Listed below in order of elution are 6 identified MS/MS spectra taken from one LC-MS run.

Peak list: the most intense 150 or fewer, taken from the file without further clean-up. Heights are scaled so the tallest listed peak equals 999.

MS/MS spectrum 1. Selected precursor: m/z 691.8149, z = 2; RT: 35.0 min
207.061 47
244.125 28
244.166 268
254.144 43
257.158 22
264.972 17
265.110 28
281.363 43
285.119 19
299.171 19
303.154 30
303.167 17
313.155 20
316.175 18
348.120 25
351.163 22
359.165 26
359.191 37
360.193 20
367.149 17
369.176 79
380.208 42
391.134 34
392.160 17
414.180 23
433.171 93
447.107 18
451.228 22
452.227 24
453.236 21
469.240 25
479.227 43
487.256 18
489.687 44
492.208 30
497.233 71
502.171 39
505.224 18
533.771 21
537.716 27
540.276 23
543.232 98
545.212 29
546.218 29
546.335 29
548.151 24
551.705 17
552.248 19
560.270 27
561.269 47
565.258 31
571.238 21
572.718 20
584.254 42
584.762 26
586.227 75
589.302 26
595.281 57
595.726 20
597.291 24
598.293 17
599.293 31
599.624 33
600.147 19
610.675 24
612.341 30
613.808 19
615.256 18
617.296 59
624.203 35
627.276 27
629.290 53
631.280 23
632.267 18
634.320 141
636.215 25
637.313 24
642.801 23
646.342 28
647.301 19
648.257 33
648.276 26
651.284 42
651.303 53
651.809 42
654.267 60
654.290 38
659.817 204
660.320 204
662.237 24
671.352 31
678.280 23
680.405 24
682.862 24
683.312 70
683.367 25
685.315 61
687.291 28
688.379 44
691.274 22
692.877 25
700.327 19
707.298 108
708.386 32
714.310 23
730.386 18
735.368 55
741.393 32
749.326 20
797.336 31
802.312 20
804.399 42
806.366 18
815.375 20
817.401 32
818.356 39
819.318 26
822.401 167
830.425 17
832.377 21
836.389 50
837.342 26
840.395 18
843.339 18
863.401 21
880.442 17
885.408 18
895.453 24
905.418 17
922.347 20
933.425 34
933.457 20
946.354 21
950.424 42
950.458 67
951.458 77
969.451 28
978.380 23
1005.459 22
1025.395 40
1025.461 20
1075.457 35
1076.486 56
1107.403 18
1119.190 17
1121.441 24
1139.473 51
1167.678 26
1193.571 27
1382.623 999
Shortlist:
* [Acetyl]-M[Oxidation]DKQSTFQDPK (secure)
Precursor mass error: -2.3 ppm; Bonds covered: 8 of 10; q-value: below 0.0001; Protein: Dolichyl-phosphate-mannose--protein mannosyltransferase 1 (ogm1, O13898)
Annotated peaks:
m/z 244.166: y2
m/z 359.191: y3
m/z 360.193: y3 iso1
m/z 369.176: b3-CH4SO
m/z 433.171: b3
m/z 469.240: y4-H2O
m/z 487.256: y4
m/z 492.208: internal TFQD
m/z 497.233: b4-CH4SO
m/z 543.232: b4-H2O
m/z 597.291: y10 2+
m/z 617.296: y5-NH3
m/z 634.320: y5
m/z 648.257: b5
m/z 659.817: parent-CH4SO 2+
m/z 660.320: parent-CH4SO 2+ iso1
m/z 683.312: parent-NH3 2+
m/z 685.315: b6-CH4SO
m/z 735.368: y6
m/z 749.326: b6
m/z 804.399: y7-H2O
m/z 822.401: y7
m/z 933.425: y8-NH3
m/z 950.458: y8
m/z 951.458: y8 iso1
m/z 1121.441: b9-H2O
m/z 1139.473: b9
m/z 1193.571: y10
m/z 1382.623: parent

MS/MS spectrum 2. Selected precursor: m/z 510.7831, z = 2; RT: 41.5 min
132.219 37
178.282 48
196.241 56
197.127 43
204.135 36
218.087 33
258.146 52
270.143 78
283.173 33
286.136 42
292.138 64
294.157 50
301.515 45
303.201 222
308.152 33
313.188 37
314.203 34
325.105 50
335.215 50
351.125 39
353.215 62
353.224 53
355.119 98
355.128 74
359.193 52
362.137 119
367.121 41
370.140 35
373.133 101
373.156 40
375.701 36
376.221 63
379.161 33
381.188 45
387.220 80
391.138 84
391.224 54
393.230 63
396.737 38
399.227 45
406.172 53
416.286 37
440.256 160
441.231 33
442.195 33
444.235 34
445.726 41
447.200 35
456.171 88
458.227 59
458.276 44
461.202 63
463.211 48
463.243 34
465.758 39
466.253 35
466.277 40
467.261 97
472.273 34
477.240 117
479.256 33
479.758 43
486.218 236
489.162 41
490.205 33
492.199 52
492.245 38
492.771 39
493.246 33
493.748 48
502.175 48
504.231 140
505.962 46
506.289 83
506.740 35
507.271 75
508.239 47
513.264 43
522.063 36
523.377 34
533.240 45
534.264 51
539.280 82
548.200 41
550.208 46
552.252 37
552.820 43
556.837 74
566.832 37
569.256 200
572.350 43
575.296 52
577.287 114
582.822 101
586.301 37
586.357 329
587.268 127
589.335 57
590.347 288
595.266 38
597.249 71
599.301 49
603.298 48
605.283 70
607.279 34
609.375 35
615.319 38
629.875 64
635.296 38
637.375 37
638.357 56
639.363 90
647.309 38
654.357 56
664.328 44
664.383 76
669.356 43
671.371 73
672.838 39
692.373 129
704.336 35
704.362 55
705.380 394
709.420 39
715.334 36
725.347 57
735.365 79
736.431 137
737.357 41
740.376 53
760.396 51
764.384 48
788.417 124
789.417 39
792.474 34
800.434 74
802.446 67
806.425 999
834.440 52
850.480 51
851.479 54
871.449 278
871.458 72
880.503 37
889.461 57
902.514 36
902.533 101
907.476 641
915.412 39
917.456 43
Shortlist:
* LTTDSSIVGK (secure)
Precursor mass error: +1.7 ppm; Bonds covered: 7 of 9; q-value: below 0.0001; Protein: ATP-dependent permease MDL1, mitochondrial (mdl1, Q9Y7M7)
Annotated peaks:
m/z 197.127: b2-H2O
m/z 204.135: y2
m/z 303.201: y3
m/z 416.286: y4
m/z 445.726: y9-NH3 2+
m/z 572.350: y6-H2O
m/z 577.287: a6
m/z 587.268: b6-H2O
m/z 590.347: y6
m/z 605.283: b6
m/z 705.380: y7
m/z 788.417: y8-H2O
m/z 789.417: y8-H2O iso1
m/z 806.425: y8
m/z 889.461: y9-H2O
m/z 907.476: y9

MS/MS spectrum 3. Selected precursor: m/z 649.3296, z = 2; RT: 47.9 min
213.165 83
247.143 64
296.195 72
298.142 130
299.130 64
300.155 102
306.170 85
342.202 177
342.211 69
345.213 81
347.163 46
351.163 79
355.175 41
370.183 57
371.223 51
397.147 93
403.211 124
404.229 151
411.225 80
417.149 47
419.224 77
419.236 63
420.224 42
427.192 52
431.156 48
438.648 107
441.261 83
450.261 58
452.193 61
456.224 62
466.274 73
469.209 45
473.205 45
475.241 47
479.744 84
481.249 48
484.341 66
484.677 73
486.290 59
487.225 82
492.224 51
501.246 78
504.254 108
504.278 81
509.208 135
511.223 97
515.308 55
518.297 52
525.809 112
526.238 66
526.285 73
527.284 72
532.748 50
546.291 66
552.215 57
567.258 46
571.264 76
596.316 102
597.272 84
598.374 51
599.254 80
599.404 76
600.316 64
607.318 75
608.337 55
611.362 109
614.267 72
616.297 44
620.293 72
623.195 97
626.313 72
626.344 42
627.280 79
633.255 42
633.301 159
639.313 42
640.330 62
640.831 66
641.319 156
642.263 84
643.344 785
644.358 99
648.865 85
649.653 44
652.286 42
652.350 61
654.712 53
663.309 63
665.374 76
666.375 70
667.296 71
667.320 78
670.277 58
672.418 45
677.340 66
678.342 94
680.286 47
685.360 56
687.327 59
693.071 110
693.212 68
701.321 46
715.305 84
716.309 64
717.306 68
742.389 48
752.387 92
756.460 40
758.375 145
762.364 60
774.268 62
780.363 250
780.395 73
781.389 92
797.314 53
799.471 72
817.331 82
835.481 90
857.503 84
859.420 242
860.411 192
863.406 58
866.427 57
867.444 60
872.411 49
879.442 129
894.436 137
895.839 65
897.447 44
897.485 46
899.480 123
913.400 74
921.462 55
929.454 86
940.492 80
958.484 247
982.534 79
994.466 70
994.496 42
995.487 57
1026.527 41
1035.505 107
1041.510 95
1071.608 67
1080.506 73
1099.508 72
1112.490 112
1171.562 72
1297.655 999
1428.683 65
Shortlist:
* KGAFNDFVNSAK (probable)
Precursor mass error: -1.2 ppm; Bonds covered: 7 of 11; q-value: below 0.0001; Protein: Uncharacterized protein C19F5.03 (SPBC19F5.03, O60162)
Annotated peaks:
m/z 404.229: b4
m/z 419.224: y4
m/z 420.224: y4 iso1
m/z 501.246: b5-NH3
m/z 518.297: y5
m/z 633.301: b6
m/z 640.330: parent-H2O 2+
m/z 640.831: parent-NH3 2+
m/z 665.374: y6
m/z 762.364: b7-H2O
m/z 780.363: b7
m/z 780.395: y7
m/z 879.442: b8
m/z 894.436: y8
m/z 1041.510: y9
m/z 1080.506: b10
m/z 1297.655: parent

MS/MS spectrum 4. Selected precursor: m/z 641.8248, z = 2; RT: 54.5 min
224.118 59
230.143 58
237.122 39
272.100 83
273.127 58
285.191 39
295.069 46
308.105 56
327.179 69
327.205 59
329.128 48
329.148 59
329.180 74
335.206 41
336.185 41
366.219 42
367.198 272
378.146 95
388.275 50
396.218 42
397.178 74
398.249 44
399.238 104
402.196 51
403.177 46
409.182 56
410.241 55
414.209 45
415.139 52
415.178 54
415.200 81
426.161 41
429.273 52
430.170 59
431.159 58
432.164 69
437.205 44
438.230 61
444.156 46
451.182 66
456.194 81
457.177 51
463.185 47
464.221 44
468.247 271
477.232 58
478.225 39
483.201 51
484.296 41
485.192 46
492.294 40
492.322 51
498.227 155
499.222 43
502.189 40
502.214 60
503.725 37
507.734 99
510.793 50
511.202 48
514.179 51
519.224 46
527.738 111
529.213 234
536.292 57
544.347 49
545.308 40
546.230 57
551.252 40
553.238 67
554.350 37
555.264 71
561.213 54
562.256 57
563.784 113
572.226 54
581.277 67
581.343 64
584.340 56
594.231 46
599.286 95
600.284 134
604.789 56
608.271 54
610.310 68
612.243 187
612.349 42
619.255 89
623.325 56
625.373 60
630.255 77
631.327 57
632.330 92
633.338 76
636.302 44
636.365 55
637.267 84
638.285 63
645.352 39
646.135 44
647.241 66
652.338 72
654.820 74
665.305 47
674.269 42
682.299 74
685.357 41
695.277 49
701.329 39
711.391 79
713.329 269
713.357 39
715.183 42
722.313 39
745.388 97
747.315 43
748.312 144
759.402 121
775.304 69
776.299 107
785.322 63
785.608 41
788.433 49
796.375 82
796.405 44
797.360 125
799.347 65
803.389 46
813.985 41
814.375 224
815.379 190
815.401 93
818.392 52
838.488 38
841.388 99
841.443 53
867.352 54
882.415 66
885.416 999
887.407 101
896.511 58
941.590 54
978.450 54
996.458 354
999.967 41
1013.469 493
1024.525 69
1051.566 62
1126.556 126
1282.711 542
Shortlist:
* GVLQATNMTYGK (secure)
Precursor mass error: -2.9 ppm; Bonds covered: 8 of 11; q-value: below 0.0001; Protein: Dolichyl-diphosphooligosaccharide--protein glycosyltransferase subunit wbp1 (wbp1, O59866)
Annotated peaks:
m/z 367.198: y3
m/z 468.247: y4
m/z 498.227: y9-H2O 2+
m/z 555.264: y10-NH3 2+
m/z 563.784: y10 2+
m/z 581.277: y5-H2O
m/z 599.286: y5
m/z 713.329: y6
m/z 796.375: y7-H2O
m/z 797.360: y7-NH3
m/z 814.375: y7
m/z 815.379: y7 iso1
m/z 815.401: b8
m/z 885.416: y8
m/z 996.458: y9-NH3
m/z 1013.469: y9
m/z 1126.556: y10

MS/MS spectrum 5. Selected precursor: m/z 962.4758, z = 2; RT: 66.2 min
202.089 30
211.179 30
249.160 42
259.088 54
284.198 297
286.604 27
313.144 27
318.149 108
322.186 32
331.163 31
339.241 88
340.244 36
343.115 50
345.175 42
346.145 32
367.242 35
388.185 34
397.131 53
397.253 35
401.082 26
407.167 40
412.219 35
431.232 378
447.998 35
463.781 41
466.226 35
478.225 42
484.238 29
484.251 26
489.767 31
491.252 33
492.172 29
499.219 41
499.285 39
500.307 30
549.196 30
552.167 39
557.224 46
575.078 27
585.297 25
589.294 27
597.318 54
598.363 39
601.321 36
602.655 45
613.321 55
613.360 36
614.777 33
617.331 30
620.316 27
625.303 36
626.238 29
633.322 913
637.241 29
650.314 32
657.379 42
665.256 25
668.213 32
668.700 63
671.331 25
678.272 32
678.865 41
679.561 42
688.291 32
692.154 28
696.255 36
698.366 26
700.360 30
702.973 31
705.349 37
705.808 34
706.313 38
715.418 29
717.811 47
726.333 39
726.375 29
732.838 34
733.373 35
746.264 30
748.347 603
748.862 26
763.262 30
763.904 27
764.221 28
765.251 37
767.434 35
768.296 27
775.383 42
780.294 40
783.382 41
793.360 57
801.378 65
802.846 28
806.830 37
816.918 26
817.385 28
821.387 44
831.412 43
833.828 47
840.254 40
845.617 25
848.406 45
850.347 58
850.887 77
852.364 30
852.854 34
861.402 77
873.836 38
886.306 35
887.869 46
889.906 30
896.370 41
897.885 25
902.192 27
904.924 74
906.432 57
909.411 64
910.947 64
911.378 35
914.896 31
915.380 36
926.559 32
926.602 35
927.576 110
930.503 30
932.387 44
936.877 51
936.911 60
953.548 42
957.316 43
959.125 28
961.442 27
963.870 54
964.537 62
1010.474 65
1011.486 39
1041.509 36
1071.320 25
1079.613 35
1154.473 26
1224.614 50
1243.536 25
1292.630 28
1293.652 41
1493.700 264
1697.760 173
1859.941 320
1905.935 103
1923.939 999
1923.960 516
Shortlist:
* IIGM[Oxidation]PGDTIYVDPTSSNK (probable)
Precursor mass error: +3.9 ppm; Bonds covered: 9 of 17; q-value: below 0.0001; Protein: Mitochondrial inner membrane protease subunit 1 (imp1, O74800)
Annotated peaks:
m/z 284.198: b3
m/z 318.149: internal IGM[Oxidation]
m/z 331.163: y3-NH3
m/z 431.232: b4
m/z 484.238: internal PGDTI
m/z 491.252: internal IYVD
m/z 585.297: b6
m/z 633.322: y6
m/z 748.347: y7
m/z 783.382: b8-H2O
m/z 801.378: b8
m/z 1010.474: y9
m/z 1011.486: y9 iso1
m/z 1224.614: y11
m/z 1493.700: y14
m/z 1697.760: y16
m/z 1923.939: parent

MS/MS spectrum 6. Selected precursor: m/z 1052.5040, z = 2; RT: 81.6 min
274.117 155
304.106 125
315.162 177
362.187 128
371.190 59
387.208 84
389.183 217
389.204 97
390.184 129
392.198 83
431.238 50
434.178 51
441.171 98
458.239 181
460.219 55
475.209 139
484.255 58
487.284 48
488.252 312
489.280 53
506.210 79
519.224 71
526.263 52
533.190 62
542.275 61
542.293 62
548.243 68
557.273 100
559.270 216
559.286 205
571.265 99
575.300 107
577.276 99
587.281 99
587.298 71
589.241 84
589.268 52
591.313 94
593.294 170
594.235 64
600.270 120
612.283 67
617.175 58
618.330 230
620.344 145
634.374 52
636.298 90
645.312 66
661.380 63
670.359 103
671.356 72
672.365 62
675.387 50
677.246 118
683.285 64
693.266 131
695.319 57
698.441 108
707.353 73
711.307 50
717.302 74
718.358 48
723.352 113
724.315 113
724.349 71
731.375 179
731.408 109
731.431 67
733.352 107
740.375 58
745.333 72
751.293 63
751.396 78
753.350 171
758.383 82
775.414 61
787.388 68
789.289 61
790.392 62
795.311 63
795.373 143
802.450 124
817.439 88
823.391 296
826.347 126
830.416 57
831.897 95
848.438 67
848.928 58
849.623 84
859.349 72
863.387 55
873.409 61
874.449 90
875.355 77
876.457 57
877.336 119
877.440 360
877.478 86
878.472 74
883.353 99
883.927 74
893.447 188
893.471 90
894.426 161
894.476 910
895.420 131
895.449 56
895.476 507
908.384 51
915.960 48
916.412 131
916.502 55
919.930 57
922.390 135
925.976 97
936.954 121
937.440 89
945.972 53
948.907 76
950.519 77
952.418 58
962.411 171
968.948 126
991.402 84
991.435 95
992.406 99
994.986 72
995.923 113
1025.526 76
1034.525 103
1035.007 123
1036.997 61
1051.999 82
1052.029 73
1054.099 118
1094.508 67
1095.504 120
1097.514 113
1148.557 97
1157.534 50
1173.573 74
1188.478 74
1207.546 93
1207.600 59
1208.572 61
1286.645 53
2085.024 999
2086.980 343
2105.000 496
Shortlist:
* C[Carbamidomethyl]LIAEGWC[Carbamidomethyl]PTANLPM[Oxidation]VQK (probable)
Precursor mass error: -0.8 ppm; Bonds covered: 7 of 17; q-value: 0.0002; Protein: V-type proton ATPase subunit a (vph1, O13742)
Annotated peaks:
m/z 274.117: b2
m/z 387.208: b3
m/z 458.239: b4
m/z 559.286: a5
m/z 587.281: b5
m/z 618.330: y5
m/z 731.408: y6
m/z 916.502: y8

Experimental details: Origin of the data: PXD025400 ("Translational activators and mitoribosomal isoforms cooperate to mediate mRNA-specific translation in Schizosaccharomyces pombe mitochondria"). The sample was taken from Schizosaccharomyces pombe 927. Sample conditions: material: mitochondria; extract: anti-cMyc immunoprecipitate. Digested with trypsin. Instrument for these spectra: timsTOF Pro.